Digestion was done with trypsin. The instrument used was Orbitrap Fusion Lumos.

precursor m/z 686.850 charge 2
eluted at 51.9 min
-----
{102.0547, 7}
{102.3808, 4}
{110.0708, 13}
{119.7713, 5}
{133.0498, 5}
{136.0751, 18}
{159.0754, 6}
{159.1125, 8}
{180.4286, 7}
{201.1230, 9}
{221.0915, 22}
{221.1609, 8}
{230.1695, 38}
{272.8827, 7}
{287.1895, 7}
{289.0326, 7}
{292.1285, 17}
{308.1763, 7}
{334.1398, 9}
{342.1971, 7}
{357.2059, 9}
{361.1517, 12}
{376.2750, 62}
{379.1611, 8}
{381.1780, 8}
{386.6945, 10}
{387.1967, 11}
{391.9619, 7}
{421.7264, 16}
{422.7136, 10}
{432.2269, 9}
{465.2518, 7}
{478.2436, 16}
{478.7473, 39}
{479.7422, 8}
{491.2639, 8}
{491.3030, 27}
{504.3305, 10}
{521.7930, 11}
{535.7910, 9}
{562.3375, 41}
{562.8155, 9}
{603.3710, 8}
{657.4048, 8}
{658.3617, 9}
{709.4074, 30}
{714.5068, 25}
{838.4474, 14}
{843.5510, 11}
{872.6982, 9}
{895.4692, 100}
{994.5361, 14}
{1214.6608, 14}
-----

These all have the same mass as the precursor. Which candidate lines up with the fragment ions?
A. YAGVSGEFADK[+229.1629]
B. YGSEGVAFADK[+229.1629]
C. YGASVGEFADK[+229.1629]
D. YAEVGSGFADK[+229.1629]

YGASVGEFADK[+229.1629] (C). Totals of matched b and y ions: 7 for A, 5 for B, 10 for C and 4 for D.

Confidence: almost certain
Peak identities: E immonium = 102.0547; Y immonium = 136.0751; AS internal = 159.0754; b2 = 221.0915; tag ion = 230.1695; b3 = 292.1285; GEF internal = 334.1398; b4-H2O = 361.1517; y1 = 376.2750; b4 = 379.1611; y2 = 491.3030; y3 = 562.3375; y4 = 709.4074; y5 = 838.4474; y6 = 895.4692; y7 = 994.5361